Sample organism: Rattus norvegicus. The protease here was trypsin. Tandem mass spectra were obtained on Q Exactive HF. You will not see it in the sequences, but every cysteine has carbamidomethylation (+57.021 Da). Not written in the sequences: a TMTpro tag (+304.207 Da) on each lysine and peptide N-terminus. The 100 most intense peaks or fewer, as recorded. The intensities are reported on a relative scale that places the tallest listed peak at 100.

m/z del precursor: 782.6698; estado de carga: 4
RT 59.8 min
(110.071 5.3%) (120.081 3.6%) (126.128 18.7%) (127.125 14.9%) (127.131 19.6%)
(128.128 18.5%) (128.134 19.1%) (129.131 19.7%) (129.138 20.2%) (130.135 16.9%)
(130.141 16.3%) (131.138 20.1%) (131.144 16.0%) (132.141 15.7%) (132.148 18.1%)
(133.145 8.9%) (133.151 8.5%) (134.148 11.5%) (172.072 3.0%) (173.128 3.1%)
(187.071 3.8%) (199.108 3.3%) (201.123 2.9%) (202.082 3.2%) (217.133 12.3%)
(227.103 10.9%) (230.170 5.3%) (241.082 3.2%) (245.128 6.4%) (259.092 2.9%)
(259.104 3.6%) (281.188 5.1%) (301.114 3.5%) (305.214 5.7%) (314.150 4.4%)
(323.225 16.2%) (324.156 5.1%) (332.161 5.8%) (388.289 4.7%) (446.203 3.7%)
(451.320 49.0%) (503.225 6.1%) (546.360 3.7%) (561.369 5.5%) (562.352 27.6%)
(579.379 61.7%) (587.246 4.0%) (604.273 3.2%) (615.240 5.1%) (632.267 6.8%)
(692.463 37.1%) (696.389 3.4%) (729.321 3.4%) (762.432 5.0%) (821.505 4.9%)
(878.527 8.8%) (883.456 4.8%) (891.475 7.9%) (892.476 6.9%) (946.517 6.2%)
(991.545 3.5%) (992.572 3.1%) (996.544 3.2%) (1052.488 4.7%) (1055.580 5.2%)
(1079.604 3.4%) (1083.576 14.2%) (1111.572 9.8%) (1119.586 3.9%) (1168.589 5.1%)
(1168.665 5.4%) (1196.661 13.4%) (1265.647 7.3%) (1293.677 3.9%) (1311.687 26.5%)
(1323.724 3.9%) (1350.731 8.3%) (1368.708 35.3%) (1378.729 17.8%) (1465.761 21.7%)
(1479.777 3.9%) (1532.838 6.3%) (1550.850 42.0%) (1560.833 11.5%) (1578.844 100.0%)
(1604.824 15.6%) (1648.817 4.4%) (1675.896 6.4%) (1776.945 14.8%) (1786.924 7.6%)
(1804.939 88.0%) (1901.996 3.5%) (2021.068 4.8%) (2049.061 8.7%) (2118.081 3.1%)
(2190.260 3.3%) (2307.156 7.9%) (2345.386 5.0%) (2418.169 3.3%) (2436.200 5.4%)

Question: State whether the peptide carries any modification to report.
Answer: No reportable modification.

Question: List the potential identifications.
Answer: VTPSQEHLDGPLPEPFSNGEIQK - 99%

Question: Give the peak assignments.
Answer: 110.071 -> imm. H, 120.081 -> imm. F, 126.128 -> reporter, 127.125 -> reporter, 127.131 -> reporter, 128.128 -> reporter, 128.134 -> reporter, 129.131 -> reporter, 129.138 -> reporter, 130.135 -> reporter, 130.141 -> reporter, 131.138 -> reporter, 131.144 -> reporter, 132.141 -> reporter, 132.148 -> reporter, 133.145 -> reporter, 133.151 -> reporter, 134.148 -> reporter, 172.072 -> internal NG, 187.071 -> internal GE, 199.108 -> internal TP, 202.082 -> internal SN, 217.133 -> internal PF-CO, 227.103 -> internal PE, 245.128 -> internal PF, 259.104 -> internal SNG, 301.114 -> internal NGE, 305.214 -> whole tag, 314.150 -> internal PFS-H2O, 324.156 -> internal PEP, 332.161 -> internal PFS, 446.203 -> internal PFSN, 451.320 -> y1, 503.225 -> internal PFSNG, 561.369 -> y2-H2O, 562.352 -> y2-NH3, 579.379 -> y2, 632.267 -> internal PFSNGE, 692.463 -> y3, 821.505 -> y4, 878.527 -> y5, 946.517 -> b6, 992.572 -> y6, 1055.580 -> a7, 1079.604 -> y7, 1083.576 -> b7, 1168.665 -> a8, 1196.661 -> b8, 1293.677 -> b9-H2O, 1311.687 -> b9, 1323.724 -> y9, 1368.708 -> b10, 1465.761 -> b11, 1550.850 -> a12, 1560.833 -> b12-H2O, 1578.844 -> b12, 1675.896 -> b13, 1776.945 -> a14, 1786.924 -> b14-H2O, 1804.939 -> b14, 1901.996 -> b15, 2021.068 -> a16, 2049.061 -> b16, 2118.081 -> b17-H2O, 2307.156 -> b19, 2418.169 -> b20-H2O, 2436.200 -> b20

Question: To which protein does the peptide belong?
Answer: Na(+)/H(+) exchange regulatory cofactor NHE-RF1 (Nherf1, Q9JJ19), residues 241 to 263.

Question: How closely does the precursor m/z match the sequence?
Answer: The mass error is +0.6 ppm, as the calculated m/z is 782.6693.

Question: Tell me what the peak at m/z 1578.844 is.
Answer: Peak m/z 1578.844 -> b12: the first 12 residues (VTPSQEHLDGPL), charge 1+.

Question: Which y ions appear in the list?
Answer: y1, y2, y3, y4, y5, y6, y7 and y9.